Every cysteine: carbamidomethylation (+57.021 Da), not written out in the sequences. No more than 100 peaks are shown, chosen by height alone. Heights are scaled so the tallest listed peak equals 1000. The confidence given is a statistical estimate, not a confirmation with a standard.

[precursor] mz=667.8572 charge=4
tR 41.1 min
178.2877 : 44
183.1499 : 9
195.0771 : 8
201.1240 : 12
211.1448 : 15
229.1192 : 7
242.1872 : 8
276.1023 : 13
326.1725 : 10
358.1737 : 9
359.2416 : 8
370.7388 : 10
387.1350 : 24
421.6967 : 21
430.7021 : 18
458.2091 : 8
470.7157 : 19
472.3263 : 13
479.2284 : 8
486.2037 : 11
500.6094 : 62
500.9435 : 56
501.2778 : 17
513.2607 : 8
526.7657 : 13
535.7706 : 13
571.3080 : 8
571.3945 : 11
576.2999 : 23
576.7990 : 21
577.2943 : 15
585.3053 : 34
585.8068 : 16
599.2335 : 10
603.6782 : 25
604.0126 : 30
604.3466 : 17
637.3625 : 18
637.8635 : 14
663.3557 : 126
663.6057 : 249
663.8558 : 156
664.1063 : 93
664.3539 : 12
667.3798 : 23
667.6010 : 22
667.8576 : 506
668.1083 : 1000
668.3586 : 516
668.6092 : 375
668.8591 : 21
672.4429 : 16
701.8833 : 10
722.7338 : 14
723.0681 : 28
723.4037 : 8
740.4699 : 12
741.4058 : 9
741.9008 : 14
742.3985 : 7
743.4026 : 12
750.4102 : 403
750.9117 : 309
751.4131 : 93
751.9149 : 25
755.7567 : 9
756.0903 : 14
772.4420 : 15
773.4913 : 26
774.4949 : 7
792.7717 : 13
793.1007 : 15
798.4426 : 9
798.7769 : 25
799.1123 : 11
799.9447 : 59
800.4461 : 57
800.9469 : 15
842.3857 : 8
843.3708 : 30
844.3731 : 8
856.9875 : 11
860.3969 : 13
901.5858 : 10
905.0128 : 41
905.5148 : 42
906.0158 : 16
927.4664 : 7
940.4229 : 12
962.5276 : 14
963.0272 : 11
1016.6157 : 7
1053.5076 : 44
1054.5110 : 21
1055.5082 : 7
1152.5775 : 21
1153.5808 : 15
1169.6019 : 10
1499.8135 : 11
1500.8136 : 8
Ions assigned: 359.2416 is y3 +ALR; 472.3263 is y4 +I; 571.3945 is y5 +V; 672.4429 is y6 +T; 773.4913 is y7 +T; 901.5858 is y8 +K; 1016.6157 is y9 +D; 637.3625 is y11(2+) +E[Methyl]N; 701.8833 is y12(2+) +E; 1499.8135 is y13 +P; 750.4102 is y13(2+); 500.6094 is y13(3+); 799.9447 is y14(2+) +V; 905.0128 is y16(2+) +PL; 603.6782 is y16(3+); 962.5276 is y17(2+) +D; 722.7338 is y20(3+) +GGK; 755.7567 is y21(3+) +V; 798.4426 is y22(3+) +Q; 276.1023 is b2 +QM[Oxidation]; 860.3969 is b8; 430.7021 is b8(2+); 479.2284 is b9(2+) +P; 535.7706 is b10(2+) +L; 1169.6019 is b11 +V; 585.3053 is b11(2+); 741.4058 is y13-H2O(2+); 741.9008 is y13-NH3(2+); 387.1350 is b3-NH3; 486.2037 is b4-NH3; 842.3857 is b8-H2O; 843.3708 is b8-NH3; 421.6967 is b8-H2O(2+); 940.4229 is b9-NH3; 470.7157 is b9-NH3(2+); 1053.5076 is b10-NH3; 526.7657 is b10-H2O(2+); 1152.5775 is b11-NH3; 576.2999 is b11-H2O(2+); 663.3557 is p-H2O(4+); 663.6057 is p-NH3(4+); 667.8576 is p(4+); 183.1499 is int. PL-CO; 201.1240 is int. TV; 211.1448 is int. PL; 326.1725 is int. DPL; 358.1737 is int. NDK; 599.2335 is int. PEE[Methyl]ND; 500.9435 is y13(3+)+i; 501.2778 is y13(3+)+2i; 576.7990 is b11-H2O(2+)+i; 585.8068 is b11(2+)+i; 604.0126 is y16(3+)+i; 604.3466 is y16(3+)+2i; 637.8635 is y11(2+)+i; 663.8558 is p-NH3(4+)+i; 664.1063 is p-NH3(4+)+2i; 664.3539 is p-NH3(4+)+3i; 668.1083 is p(4+)+i; 668.3586 is p(4+)+2i; 668.6092 is p(4+)+3i; 723.0681 is y20(3+)+i; 723.4037 is y20(3+)+2i; 742.3985 is y13-NH3(2+)+i; 750.9117 is y13(2+)+i; 751.4131 is y13(2+)+2i; 751.9149 is y13(2+)+3i; 756.0903 is y21(3+)+i; 774.4949 is y7+i; 800.4461 is y14(2+)+i; 800.9469 is y14(2+)+2i; 844.3731 is b8-NH3+i; 905.5148 is y16(2+)+i; 906.0158 is y16(2+)+2i; 963.0272 is y17(2+)+i; 1054.5110 is b10-NH3+i; 1055.5082 is b10-NH3+2i; 1153.5808 is b11-NH3+i; 1500.8136 is y13+i
Top hit: QM[Oxidation]QVGGKDPLVPEE[Methyl]NDKTTVIALR [85%]
Modifications: oxidation on M2 and methylation on E14
Elemental formula: C114H194N32O39S
Share of listed intensity explained: 94%
Bond coverage: 17 of 23
Source protein: DNA-directed RNA polymerase subunit omega (rpoZ, P0A802)
Location: 29-52
Neutral mass: 2667.400 Da

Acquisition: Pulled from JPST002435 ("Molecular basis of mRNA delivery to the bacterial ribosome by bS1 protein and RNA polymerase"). Source organism: Escherichia coli. Conditions of this sample: fraction: peptide SEC fraction 7. Digestion enzyme: trypsin. The mass spectrometer used was Orbitrap Fusion Lumos, with HCD as the fragmentation method.